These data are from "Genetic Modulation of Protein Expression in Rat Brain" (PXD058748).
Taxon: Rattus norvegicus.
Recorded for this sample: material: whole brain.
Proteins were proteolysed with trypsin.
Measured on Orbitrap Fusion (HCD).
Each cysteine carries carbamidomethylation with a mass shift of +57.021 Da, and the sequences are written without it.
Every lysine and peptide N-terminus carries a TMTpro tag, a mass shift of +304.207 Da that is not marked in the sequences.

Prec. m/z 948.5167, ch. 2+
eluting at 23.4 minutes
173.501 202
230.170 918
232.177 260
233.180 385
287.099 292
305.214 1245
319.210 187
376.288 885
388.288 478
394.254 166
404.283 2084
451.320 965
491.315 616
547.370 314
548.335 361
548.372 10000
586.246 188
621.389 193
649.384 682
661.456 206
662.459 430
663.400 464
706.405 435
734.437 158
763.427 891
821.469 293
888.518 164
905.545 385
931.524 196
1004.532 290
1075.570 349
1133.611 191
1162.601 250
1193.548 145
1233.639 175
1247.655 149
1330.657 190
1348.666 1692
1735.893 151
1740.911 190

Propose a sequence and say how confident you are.
VSGTGGPSGASADPK
Conf.: 99%

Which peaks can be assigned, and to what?
305.214 is tag ion, 376.288 is a1, 404.283 is b1, 451.320 is y1, 491.315 is b2, 548.335 is b3, 548.372 is y2, 621.389 is a4, 649.384 is b4, 663.400 is y3, 706.405 is b5, 734.437 is y4, 763.427 is b6, 821.469 is y5, 931.524 is y7-H2O, 1004.532 is b9, 1075.570 is b10, 1133.611 is y9, 1162.601 is b11, 1233.639 is b12, 1247.655 is y11, 1330.657 is b13-H2O, 1348.666 is b13

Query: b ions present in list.
b1, b2, b3, b4, b5, b6, b9, b10, b11, b12 and b13.

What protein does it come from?
Calsyntenin-3 (Clstn3, Q8R553), residues 878 to 892.

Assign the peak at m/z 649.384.
Assignment for m/z 649.384: b4, i.e. the first 4 residues (VSGT), charge 1+.